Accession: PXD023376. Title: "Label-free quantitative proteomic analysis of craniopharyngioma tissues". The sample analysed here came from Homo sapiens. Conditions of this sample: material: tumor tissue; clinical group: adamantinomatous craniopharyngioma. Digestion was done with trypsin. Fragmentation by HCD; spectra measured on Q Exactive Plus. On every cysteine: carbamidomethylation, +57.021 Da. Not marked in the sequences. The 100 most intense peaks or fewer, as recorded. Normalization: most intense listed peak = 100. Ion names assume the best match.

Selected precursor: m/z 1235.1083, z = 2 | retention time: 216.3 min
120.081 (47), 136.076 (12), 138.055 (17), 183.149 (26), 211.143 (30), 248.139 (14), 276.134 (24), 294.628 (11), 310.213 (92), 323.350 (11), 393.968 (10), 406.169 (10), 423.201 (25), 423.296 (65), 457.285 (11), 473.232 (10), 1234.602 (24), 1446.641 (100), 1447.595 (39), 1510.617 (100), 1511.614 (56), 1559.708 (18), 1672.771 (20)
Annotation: none
Suggested sequence: no peptide assigned
Neutral mass: 2468.202 Da